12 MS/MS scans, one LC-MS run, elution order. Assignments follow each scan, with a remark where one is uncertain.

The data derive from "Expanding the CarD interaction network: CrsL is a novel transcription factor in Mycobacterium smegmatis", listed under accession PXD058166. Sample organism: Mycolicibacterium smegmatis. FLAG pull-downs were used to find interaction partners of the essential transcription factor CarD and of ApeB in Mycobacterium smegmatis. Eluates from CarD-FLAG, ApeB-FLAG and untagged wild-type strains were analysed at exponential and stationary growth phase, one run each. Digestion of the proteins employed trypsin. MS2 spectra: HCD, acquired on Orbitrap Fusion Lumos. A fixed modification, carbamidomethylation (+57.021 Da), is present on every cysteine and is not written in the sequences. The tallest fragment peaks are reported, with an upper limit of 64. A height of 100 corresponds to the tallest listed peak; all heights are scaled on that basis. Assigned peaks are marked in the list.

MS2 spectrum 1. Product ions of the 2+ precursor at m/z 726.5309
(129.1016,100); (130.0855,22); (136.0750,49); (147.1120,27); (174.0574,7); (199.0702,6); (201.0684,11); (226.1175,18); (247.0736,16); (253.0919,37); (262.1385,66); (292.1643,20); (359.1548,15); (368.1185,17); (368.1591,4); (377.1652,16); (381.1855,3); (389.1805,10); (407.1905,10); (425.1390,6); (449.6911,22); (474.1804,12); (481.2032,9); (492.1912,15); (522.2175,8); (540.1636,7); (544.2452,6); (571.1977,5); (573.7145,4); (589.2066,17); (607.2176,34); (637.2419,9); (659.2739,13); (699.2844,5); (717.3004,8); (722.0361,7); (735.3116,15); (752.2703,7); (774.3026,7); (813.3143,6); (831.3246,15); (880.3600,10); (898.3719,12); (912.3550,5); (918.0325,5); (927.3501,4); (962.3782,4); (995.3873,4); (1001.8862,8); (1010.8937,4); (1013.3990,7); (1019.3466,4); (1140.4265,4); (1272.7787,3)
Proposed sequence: no peptide assigned

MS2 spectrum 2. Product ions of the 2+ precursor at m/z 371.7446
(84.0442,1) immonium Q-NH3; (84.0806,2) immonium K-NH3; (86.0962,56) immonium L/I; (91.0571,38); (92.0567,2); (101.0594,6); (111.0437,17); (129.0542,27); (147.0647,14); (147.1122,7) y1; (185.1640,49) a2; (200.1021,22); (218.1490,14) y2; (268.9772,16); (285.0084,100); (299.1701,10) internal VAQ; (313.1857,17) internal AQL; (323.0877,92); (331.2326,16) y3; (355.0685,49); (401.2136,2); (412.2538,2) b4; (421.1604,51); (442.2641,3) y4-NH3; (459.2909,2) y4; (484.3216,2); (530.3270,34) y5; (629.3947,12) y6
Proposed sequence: IVAQLAK
How sure: 0.95
Order not shown by the fragments: none

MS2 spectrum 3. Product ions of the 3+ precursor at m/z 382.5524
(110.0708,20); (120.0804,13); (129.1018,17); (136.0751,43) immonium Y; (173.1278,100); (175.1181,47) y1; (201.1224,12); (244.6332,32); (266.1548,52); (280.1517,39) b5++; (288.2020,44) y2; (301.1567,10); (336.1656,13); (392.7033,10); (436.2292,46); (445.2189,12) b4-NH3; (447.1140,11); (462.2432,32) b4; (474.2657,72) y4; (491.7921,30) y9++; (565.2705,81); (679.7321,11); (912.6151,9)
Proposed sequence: YARAPIGELR
How sure: 0.98
Order not shown by the fragments: A2-A4, G7-E8

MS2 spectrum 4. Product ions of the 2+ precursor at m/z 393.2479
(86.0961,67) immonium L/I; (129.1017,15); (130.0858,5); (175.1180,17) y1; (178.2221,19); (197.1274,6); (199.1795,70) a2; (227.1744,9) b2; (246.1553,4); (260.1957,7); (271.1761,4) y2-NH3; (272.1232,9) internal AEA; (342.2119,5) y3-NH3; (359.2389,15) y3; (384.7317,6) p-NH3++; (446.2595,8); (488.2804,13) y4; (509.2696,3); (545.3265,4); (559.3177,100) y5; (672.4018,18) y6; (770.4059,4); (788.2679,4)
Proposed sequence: IIAEAIR
How sure: 0.90
Order not shown by the fragments: A5-I6

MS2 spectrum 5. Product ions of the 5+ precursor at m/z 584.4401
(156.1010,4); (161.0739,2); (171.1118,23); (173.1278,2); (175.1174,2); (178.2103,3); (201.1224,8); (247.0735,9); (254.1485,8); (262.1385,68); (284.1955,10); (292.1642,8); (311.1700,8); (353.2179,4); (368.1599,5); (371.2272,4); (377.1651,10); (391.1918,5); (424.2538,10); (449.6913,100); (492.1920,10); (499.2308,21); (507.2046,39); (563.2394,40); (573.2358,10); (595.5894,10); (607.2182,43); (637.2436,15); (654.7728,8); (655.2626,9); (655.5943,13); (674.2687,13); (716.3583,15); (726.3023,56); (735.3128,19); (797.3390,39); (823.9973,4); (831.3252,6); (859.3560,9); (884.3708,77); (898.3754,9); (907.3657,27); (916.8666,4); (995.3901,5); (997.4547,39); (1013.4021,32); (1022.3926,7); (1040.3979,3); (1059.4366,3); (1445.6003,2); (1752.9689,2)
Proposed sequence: no peptide assigned
Part of the spectrum fits: AVLSAYGDESR, charge 2, m/z 584.29; its peaks: b2 171.1118, y1 175.1174, b3 284.1955, b4 371.2272, y3 391.1918, y5 563.2394, y6 726.3023, y7 797.3390, y8 884.3708, y9 997.4547

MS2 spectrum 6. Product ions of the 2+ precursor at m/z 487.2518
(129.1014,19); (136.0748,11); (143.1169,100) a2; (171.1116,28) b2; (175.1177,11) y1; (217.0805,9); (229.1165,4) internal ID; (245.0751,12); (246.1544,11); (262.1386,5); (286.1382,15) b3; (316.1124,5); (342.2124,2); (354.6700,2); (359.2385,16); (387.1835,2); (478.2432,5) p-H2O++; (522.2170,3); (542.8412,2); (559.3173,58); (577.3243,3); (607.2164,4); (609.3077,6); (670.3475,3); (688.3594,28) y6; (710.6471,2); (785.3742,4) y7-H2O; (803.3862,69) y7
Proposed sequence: GIDGLDVER
How sure: 0.70
Next best: anything else [0.30]

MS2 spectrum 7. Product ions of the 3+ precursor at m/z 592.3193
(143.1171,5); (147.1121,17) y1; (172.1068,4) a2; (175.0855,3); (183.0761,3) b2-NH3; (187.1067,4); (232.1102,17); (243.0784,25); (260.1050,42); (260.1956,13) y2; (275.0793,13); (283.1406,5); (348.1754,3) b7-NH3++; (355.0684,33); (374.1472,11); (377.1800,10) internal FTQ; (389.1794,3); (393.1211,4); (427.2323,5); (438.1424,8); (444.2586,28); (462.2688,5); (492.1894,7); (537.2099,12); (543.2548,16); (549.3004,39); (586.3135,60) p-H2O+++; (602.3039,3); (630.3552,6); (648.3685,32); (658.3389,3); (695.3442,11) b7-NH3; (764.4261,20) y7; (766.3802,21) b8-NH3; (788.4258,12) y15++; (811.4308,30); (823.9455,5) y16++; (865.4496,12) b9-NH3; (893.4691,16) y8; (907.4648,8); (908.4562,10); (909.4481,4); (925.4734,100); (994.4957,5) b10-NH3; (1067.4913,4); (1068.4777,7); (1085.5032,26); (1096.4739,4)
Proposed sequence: QAGARVEAVEGFTQAIK
How sure: 0.90
Order not shown by the fragments: G3-V9, G11-A15

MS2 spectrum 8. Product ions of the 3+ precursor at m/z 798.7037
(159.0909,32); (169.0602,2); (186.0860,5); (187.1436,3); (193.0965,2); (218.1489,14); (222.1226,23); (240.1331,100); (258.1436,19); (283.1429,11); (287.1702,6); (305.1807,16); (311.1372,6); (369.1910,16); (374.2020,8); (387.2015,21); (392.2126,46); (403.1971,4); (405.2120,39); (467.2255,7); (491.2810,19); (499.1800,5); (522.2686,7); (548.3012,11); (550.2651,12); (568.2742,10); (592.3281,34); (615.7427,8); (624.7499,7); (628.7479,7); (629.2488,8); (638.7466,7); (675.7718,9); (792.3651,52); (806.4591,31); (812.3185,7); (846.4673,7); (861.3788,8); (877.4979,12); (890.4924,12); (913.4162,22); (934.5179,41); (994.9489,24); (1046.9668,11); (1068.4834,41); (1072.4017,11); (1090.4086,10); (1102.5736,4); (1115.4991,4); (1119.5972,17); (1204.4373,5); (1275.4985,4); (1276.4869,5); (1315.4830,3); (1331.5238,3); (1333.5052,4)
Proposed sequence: no reliable match

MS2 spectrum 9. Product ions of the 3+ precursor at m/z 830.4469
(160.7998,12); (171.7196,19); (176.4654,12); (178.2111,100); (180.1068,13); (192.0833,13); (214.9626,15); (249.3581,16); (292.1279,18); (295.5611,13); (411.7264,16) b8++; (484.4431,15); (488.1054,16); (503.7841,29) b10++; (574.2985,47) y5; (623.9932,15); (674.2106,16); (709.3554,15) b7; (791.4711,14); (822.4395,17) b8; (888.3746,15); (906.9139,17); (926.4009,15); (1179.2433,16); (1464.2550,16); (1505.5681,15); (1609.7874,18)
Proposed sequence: AGRPTPELLAYQYLQTLPQMAK
How sure: 0.60
Next best: anything else [0.40]

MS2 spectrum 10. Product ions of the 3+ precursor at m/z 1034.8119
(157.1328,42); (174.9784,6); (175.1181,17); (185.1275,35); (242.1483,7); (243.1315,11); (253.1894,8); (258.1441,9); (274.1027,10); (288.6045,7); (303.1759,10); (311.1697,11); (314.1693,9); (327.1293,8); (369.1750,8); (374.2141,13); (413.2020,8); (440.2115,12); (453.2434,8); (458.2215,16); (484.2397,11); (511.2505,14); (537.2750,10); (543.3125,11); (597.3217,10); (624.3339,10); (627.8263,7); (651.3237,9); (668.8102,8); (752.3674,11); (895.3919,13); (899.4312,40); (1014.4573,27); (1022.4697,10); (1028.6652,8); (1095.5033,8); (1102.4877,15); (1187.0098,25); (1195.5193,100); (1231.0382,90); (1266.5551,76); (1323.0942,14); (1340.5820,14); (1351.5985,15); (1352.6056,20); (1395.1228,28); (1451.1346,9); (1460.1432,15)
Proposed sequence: unknown

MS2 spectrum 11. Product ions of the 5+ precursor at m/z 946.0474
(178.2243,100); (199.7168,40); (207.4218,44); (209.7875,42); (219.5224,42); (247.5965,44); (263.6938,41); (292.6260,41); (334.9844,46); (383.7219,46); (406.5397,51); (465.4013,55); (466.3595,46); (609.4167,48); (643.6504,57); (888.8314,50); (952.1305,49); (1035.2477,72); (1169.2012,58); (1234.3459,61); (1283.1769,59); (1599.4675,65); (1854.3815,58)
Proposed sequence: no confident match

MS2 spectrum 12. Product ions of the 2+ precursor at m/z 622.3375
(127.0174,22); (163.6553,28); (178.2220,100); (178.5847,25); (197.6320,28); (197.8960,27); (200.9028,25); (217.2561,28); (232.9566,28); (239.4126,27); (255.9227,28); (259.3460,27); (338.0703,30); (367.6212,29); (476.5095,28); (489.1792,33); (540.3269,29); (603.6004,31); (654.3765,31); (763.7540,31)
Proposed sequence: no reliable match